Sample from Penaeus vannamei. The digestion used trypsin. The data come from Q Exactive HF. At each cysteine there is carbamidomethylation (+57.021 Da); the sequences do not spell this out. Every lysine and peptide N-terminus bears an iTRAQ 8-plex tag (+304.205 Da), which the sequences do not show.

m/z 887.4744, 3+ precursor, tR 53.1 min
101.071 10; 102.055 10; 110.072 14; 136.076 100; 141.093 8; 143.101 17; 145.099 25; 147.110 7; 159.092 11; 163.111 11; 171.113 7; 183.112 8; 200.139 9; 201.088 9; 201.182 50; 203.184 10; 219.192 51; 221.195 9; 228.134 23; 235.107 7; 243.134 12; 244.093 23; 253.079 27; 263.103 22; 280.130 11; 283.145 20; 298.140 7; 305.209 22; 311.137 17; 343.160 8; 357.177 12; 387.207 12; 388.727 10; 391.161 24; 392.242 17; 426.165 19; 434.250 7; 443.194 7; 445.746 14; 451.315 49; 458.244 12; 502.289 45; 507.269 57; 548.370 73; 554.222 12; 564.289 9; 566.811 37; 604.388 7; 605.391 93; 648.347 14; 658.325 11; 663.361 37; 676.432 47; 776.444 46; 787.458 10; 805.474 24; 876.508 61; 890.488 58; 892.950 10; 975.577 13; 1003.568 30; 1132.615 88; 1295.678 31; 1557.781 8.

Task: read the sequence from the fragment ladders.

A neutral mass of 2659.401 Da follows from the precursor at m/z 887.4744 with charge 3+.

y-ion ladder, read starting at the C-terminus, from H2O plus a proton (19.018):
y1 451.315: +432.297 = K(+304.21)
y2 548.370: +97.055 = P
y3 605.391: +57.021 = G
y4 676.432: +71.041 = A
y5 805.474: +129.042 = E
y6 876.508: +71.034 = A
y7 975.577: +99.069 = V
Mass difference, last y ion to MH+: 1684.83 = a stretch of undetermined residues

b fragments, read from the N-terminus, starting with one proton (1.007):
b1 392.242: +391.235 = S with the terminal +304.21
b2 507.269: +115.027 = perhaps D
b3 564.289: +57.020 = G
b4 663.361: +99.072 = V
b5 776.444: +113.083 = L/I
b6 890.488: +114.044 = N
b7 1003.568: +113.080 = L/I
b8 1132.615: +129.047 = E
b9 1295.678: +163.063 = Y
b11 1557.781: +262.103 = a gap that could be D + F

Across the two ladders, b 1557.781 to the complement of y 975.577: 128.06 = Q

These singly charged ions give only part of the sequence: S[115.027]GVLNLEY[262.103]QVAEAGPK. I and L are not distinguished.

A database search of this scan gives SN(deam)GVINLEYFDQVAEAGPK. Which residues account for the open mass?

Gap 115.027 -> N(deam) (115.027)
Gap 262.103 -> FD (262.095)
Its calculated mass is 2659.395 Da, and the precursor gives 2659.401.

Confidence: 99%
Assignments: 451.315 y1, 548.370 y2, 605.391 y3, 676.432 y4, 805.474 y5, 876.508 y6, 975.577 y7, 392.242 b1, 507.269 b2, 564.289 b3, 663.361 b4, 776.444 b5, 890.488 b6, 1003.568 b7, 1132.615 b8, 1295.678 b9, 1557.781 b11, 787.458 y5-H2O, 171.113 internal VA, 200.139 internal IN-CO, 201.088 internal AE, 228.134 internal IN, 235.107 internal FD-CO, 243.134 internal LE, 244.093 internal DQ, 263.103 internal FD, 283.145 internal YF-CO, 311.137 internal YF, 343.160 internal DQV, 357.177 internal NLE, 391.161 internal FDQ, 426.165 internal YFD, 554.222 internal YFDQ, 101.071 Imm-Q, 102.055 Imm-E, 136.076 Imm-Y, 305.209 cleaved tag